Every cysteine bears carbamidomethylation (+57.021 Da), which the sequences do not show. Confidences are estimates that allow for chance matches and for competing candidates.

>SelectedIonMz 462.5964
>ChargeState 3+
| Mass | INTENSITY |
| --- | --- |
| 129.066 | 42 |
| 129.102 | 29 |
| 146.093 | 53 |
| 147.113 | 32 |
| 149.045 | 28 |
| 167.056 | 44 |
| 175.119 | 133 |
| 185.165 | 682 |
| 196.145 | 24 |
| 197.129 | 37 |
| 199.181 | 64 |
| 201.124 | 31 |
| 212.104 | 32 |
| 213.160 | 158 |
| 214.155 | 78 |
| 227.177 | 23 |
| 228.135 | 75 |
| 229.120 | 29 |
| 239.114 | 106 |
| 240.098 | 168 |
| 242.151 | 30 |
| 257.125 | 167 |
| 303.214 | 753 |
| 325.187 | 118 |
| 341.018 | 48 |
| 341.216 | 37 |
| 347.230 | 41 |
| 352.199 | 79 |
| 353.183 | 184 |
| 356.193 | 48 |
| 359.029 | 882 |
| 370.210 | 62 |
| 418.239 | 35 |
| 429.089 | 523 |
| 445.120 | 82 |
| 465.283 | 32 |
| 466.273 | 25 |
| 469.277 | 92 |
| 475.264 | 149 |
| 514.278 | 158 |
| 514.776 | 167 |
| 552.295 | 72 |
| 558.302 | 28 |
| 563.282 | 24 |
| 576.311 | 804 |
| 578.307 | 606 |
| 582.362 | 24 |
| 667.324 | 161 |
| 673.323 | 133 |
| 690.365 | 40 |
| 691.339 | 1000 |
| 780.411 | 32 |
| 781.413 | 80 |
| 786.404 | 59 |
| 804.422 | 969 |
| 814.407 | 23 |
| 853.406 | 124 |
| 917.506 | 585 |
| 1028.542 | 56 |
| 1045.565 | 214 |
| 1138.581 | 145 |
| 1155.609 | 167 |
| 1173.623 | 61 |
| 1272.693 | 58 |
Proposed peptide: LVQQIIDTGDKR - very strong, 99%
Calculated monoisotopic mass: 1384.7674 Da
Error: -0.0 ppm
Intensity explained: 70%
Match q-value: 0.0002
Protein match: Thymidylate synthase (LOC113508501, A0A7E5X405)
Location: 21-32
Precursor neutral mass: 1384.767 Da
Residues the ladder does not order: none
Peaks accounted for:
ion	m/z
y1	175.119
a2	185.165
internal II-CO	199.181
internal ID-CO	201.124
b2	213.160
internal QI-CO	214.155
internal II	227.177
internal VQ	228.135
internal ID	229.120
internal QI	242.151
internal QQ	257.125
y2	303.214
b3	341.216
internal VQQ	356.193
internal QQI	370.210
y3	418.239
b4	469.277
y4	475.264
y9-H2O²⁺	514.278
y9-NH3²⁺	514.776
y5-H2O	558.302
y5	576.311
y10-H2O²⁺	578.307
b5	582.362
y6-H2O	673.323
y6	691.339
y7-H2O	786.404
y7	804.422
y8	917.506
y9-NH3	1028.542
y9	1045.565
y10-H2O	1155.609
y10	1173.623
y11	1272.693

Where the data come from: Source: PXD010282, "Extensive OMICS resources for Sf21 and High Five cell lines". The study's record names Spodoptera frugiperda and Trichoplusia ni. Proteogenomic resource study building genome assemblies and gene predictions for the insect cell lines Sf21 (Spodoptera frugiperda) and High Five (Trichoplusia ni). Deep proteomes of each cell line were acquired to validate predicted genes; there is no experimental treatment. Sample conditions: strain: High Five; material: cells; extract: tryptic peptides, high pH reversed-phase prefractionated; method: MaxQuant Andromeda peak list, HCD FTMS. The peptides result from digestion with trypsin. These are deconvoluted peaks, so an ion of higher charge, the precursor included, can appear at its 1+ m/z.